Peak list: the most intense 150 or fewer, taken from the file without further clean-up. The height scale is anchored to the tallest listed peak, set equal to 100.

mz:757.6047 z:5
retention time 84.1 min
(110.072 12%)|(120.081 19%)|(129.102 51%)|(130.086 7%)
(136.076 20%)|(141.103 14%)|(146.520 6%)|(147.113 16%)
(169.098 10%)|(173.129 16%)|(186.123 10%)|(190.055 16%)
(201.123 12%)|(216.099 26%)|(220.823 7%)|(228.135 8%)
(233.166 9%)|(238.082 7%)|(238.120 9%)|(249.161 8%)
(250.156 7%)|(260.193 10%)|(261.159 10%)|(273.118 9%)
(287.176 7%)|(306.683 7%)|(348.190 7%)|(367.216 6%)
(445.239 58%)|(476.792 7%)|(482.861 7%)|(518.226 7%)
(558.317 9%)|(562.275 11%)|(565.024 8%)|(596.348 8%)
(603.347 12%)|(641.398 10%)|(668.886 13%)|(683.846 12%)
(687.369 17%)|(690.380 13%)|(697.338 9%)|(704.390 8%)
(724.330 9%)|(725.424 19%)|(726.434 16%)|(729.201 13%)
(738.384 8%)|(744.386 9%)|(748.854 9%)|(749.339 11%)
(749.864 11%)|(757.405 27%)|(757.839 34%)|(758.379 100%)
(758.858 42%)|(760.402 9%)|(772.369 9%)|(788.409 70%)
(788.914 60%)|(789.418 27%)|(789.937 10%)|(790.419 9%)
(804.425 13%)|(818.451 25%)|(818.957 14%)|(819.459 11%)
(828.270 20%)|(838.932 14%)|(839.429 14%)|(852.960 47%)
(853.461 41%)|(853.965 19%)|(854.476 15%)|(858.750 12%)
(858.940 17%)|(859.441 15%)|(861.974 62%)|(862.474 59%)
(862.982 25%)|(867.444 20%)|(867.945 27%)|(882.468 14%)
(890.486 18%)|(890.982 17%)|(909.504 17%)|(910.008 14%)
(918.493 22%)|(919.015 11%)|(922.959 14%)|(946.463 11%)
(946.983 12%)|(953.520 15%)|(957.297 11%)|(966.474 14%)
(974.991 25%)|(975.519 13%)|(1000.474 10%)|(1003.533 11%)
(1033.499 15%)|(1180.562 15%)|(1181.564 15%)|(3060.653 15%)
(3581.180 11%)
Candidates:
  KTPEVVQSTRPIIEGSISQGTPIK[+57.0215]FDNNSGQSAIK | about even, 40%
Observed mass: 3782.987 Da
Ion assignments: [(120.081, "immonium F"), (129.102, "y1-H2O"), (130.086, "y1-NH3"), (147.113, "y1"), (201.123, "y4-NH3++"), (260.193, "y2"), (273.118, "internal SQG"), (603.347, "y6"), (668.886, "b12++"), (690.380, "y7"), (725.424, "b13++"), (788.409, "y14++"), (788.914, "y14++ isotope"), (789.418, "y14++ 2nd isotope"), (789.937, "b14++"), (804.425, "y8"), (818.451, "b15++"), (818.957, "b15++ isotope"), (819.459, "b15++ 2nd isotope"), (838.932, "y15++"), (839.429, "y15++ isotope"), (852.960, "b16-H2O++"), (853.461, "b16-H2O++ isotope"), (853.965, "b16-H2O++ 2nd isotope"), (858.940, "y16-NH3++"), (859.441, "y16-NH3++ isotope"), (861.974, "b16++"), (862.474, "b16++ isotope"), (862.982, "b16++ 2nd isotope"), (867.444, "y16++"), (867.945, "y16++ isotope"), (909.504, "b17-H2O++"), (910.008, "b17-H2O++ isotope"), (922.959, "y17-NH3++"), (953.520, "b18-NH3++"), (966.474, "y18-NH3++"), (974.991, "y18++"), (1033.499, "y10"), (1180.562, "y11"), (1181.564, "y11 isotope")]

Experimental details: Sample species: Mus musculus. Sample details: strain: Flp-In T-REx 293; material: cells; genotype: TBLR1 knockout; treatment: bait: wild-type TBLR1-mCherry. Proteolysis was carried out with trypsin. Fragmentation was carried out by HCD.